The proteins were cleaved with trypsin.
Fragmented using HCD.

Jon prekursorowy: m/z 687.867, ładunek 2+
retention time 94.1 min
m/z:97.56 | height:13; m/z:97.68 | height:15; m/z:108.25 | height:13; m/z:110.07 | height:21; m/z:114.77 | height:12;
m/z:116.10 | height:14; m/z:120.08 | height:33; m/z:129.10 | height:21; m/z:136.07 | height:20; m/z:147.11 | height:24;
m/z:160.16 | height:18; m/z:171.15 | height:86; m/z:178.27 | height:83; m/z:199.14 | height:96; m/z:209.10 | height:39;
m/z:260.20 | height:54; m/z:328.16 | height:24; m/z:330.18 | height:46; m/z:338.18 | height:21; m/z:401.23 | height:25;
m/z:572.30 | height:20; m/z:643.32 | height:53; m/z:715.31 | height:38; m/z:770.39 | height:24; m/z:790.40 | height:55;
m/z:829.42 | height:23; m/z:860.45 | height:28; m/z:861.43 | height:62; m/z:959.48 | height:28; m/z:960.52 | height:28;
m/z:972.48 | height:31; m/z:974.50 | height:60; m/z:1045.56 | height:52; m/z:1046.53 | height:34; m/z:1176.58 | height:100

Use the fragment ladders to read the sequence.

The uncharged mass of the precursor at m/z 687.867 (2+) is 1373.719 Da.

y ions in order from the C-terminus, measured from water plus a proton (19.018):
y1 147.11: +128.09 = K
y2 260.20: +113.09 = L/I
y? 643.32: +383.12 = an open gap
y? 790.40: +147.08 = F
y? 861.43: +71.03 = A
y? 974.50: +113.07 = L/I
y? 1176.58: +202.08 = a gap consistent with A + M, or C + V, or T + T
Remaining mass between the last y ion and MH+: 198.15 = perhaps V + V

Reading the b ions from the N-terminus, with a proton (1.007) as the start:
b2 199.14: +198.13 = perhaps V + V
b3 330.18: +131.04 = M
b4 401.23: +71.05 = A

Partial sequence: {198.13}MALAF{383.12}LK. Any L could be I.

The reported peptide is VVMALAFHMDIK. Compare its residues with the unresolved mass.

The gap of 198.13 is VV, calculated 198.137.
The gap of 383.12 is HMD, calculated 383.126.
Total: 1373.720 Da calculated, 1373.719 Da from the precursor.

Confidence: firm, 99%
Identified fragments:
- y10, 1176.58
- b2, 199.14
- a2, 171.15
- y7, 861.43
- y8, 974.50
- y6, 790.40
- y2, 260.20
- y5, 643.32
- y9, 1045.56
- b3, 330.18
- imm F, 120.08
- b4, 401.23
- y1, 147.11
- imm H, 110.07
- y1-H2O, 129.10